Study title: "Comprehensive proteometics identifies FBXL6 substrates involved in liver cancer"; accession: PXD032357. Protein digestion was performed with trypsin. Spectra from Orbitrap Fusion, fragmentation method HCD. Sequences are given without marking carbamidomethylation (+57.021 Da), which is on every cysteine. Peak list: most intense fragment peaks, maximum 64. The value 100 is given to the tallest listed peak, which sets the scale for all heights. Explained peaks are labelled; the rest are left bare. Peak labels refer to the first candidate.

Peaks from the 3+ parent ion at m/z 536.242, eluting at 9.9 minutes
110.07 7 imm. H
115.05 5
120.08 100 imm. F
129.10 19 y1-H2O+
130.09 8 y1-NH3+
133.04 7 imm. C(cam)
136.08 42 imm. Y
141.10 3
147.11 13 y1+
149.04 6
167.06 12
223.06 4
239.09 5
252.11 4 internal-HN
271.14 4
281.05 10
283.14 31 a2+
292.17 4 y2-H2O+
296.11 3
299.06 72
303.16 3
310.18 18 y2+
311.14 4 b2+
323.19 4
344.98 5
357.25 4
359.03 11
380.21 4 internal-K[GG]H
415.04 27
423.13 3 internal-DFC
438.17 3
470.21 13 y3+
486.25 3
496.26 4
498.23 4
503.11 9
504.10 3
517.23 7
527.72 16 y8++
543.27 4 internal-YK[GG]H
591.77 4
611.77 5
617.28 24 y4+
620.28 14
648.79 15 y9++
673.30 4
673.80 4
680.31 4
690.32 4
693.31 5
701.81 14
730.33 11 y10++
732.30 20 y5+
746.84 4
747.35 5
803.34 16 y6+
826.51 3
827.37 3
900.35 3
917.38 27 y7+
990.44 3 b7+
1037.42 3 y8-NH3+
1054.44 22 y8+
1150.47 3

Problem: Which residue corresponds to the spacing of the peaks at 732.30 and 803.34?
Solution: Here the gap is 71.04, a match for alanine (A) with its residue mass of 71.04.

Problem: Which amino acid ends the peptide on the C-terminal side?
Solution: Lysine (K).

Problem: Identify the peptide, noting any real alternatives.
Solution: FYK[GG]HNADFCYK
Assignment confidence: 99%

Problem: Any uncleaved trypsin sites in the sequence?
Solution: None present.